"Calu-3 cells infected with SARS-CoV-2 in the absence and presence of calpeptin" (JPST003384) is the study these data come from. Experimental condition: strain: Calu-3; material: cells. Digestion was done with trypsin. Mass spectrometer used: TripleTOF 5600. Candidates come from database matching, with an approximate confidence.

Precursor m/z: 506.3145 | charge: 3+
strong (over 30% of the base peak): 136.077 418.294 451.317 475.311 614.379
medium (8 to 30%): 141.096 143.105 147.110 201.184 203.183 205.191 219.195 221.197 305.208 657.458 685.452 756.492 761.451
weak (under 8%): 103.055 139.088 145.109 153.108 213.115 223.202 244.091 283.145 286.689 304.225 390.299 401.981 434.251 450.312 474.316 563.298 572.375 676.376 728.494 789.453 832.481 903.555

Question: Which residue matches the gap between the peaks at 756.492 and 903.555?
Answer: Spacing 147.063 -> phenylalanine (F), residue mass 147.068.

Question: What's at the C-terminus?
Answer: Lysine (K).

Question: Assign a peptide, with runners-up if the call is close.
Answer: [iTRAQ8plex]-LGPLAFYK[iTRAQ8plex]
Est. probability: 0.99
Close rivals: none

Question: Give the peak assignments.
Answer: 136.077 is Imm-Y, 390.299 is a1, 418.294 is b1, 451.317 is y1, 475.311 is b2, 572.375 is b3, 614.379 is y2, 657.458 is a4, 685.452 is b4, 728.494 is a5, 756.492 is b5, 761.451 is y3, 832.481 is y4, 903.555 is b6

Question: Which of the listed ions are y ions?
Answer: y1, y2, y3 and y4.

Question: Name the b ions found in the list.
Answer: b1, b2, b3, b4, b5 and b6.

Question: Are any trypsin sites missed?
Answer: There are none.

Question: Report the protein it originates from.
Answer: Mitochondrial dicarboxylate carrier (SLC25A10, Q9UBX3), residues 247 to 254.